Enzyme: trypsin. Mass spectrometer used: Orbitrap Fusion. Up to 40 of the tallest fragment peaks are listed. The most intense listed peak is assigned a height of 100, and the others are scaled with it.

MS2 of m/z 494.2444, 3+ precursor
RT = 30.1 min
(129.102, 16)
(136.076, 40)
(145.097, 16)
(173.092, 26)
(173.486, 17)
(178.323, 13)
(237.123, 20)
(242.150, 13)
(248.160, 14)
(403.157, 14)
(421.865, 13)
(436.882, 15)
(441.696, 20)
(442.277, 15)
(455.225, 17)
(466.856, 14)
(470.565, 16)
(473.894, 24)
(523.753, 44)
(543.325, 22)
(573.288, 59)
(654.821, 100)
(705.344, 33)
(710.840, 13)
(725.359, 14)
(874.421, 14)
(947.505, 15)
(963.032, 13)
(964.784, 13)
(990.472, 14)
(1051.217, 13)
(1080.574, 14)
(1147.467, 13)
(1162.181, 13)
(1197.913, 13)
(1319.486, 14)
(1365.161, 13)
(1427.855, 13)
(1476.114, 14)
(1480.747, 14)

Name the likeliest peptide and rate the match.
ATYVHDRENFTK
Chance of being right: 99%

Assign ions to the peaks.
654.821 (y10²⁺), 573.288 (y9²⁺), 523.753 (y8²⁺), 136.076 (imm(Y)), 705.344 (y11²⁺), 173.092 (b2), 455.225 (y7²⁺), 145.097 (a2), 129.102 (y1-H2O), 470.565 (y11³⁺), 436.882 (y10³⁺), 248.160 (y2)